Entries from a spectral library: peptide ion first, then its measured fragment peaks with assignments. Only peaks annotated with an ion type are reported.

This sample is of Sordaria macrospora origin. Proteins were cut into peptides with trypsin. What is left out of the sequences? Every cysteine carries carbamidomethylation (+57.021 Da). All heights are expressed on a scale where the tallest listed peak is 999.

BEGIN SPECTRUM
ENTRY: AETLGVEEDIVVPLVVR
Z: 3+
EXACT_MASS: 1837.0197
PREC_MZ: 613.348
#m/e	relative abundance	label
171.149	17	internal VV-28
173.092	52	a2
175.119	61	y1
183.149	29	internal PL-28
199.144	13	internal VV
201.087	82	b2
211.144	38	internal PL
229.117	19	internal VE
274.188	15	y2
284.124	54	b3-18
302.135	52	b3
356.108	29	internal EED-18
373.256	75	y3
374.120	32	internal EED
397.208	14	b4-18
409.284	13	internal IVVP
472.239	14	b5
486.340	66	y4
553.299	53	b6-18
566.366	24	y5-17
571.306	38	b6
583.392	999	y5
682.340	21	b7-18
682.460	270	y6
781.529	233	y7
926.403	50	b9-18
944.422	119	b9
1009.638	24	y9
1039.497	33	b10-18
1057.499	55	b10
END SPECTRUM
Confidence: 99%

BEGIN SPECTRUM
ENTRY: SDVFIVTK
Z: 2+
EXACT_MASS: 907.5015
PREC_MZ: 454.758
#m/e	relative abundance	label
72.081	999	immonium V
84.081	58	immonium K-17
86.097	75	immonium L/I
120.081	139	immonium F
129.102	123	y1-18
130.086	43	y1-17
147.113	169	y1
175.071	401	a2
185.164	21	internal IV-28
187.108	68	internal DV-28
201.124	56	internal VT
203.066	553	b2
213.158	17	internal IV
215.103	22	internal DV
219.149	86	internal VF-28
230.150	104	y2-18
233.165	127	internal FI-28
247.144	219	internal VF
248.160	567	y2
261.159	354	internal FI
274.139	22	a3
284.123	18	b3-18
302.134	188	b3
329.217	18	y3-18
347.229	348	y3
360.228	231	internal VFI
362.171	36	internal DVF
460.313	370	y4
461.278	40	internal FIVT
607.383	613	y5
706.450	253	y6
END SPECTRUM
Confidence: 99%

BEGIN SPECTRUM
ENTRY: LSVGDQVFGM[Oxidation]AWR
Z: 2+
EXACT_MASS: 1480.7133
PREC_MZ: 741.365
#m/e	relative abundance	label
120.081	167	immonium F
159.113	84	internal SV-28
173.129	136	a2
175.119	149	y1
183.113	78	b2-18
187.108	83	internal SV
201.123	275	b2
244.093	64	internal DQ
244.128	39	internal SVG
272.125	96	internal VGD
282.181	136	b3-18
301.114	117	internal GDQ
359.154	38	internal SVGD
361.197	133	y2
400.182	129	internal VGDQ
432.232	152	y3
454.229	65	b5-18
572.292	228	y5-64
579.269	62	y4
636.293	416	y5
682.328	156	b7-17
719.363	589	y6-64
783.359	999	y6
818.429	300	y7-64
882.429	426	y7
946.491	242	y8-64
993.460	73	y8-17
1010.483	248	y8
1061.512	163	y9-64
1118.535	504	y10-64
1125.507	86	y9
1182.537	465	y10
1281.607	37	y11
END SPECTRUM
Confidence: 99%

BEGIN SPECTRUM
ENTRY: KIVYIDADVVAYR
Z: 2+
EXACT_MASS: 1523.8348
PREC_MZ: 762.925
#m/e	relative abundance	label
136.075	136	immonium Y
175.119	194	y1
214.191	103	a2
224.175	145	b2-18
225.159	73	b2-17
242.187	169	b2
313.259	162	a3
323.242	249	b3-18
341.255	338	b3
409.221	57	y3
476.323	89	a4
504.318	149	b4
508.286	108	y4
589.408	60	a5
607.354	470	y5
617.403	127	b5
722.381	113	y6
793.418	555	y7
891.430	34	y8-17
908.445	999	y8
1021.528	715	y9
1184.589	519	y10
1283.673	352	y11
1396.738	43	y12
END SPECTRUM
Confidence: 99%